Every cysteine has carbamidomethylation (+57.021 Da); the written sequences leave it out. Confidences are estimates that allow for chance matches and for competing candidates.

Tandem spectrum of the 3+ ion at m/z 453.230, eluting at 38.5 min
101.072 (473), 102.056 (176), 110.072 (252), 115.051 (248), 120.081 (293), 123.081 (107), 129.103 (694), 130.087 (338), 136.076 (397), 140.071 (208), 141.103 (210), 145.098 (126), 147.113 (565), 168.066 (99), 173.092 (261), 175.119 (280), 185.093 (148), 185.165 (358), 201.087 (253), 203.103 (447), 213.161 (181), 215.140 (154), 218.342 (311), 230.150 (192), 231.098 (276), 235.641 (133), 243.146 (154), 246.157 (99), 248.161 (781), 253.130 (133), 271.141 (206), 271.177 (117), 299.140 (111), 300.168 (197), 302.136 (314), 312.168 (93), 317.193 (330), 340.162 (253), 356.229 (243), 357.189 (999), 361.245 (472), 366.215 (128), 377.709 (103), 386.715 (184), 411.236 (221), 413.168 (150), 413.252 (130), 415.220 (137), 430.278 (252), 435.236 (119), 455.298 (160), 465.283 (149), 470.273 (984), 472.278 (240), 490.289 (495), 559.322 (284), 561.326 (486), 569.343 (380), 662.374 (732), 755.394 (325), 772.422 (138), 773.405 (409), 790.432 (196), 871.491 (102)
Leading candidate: TEYYK(gg)ELAAR, good, 90%
Mods: a diglycine remnant of ubiquitin on K5
Molecular formula: C60H92N16O20
Calculated monoisotopic mass: 1356.6674 Da
Matched intensity: 16%
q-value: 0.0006
Precursor neutral mass: 1356.668 Da
Peak assignments:
102.056,imm(E)
136.076,imm(Y)
175.119,y1
203.103,a2
231.098,b2
246.157,y2
300.168,y3-NH3
317.193,y3
413.252,y4-NH3
430.278,y4
559.322,y5

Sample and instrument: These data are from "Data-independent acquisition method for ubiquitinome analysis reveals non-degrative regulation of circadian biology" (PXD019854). The sample originates from Homo sapiens. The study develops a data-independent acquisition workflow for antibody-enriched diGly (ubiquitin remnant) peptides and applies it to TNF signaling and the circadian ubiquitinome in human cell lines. Protease used: trypsin. These are HCD spectra acquired on Q Exactive.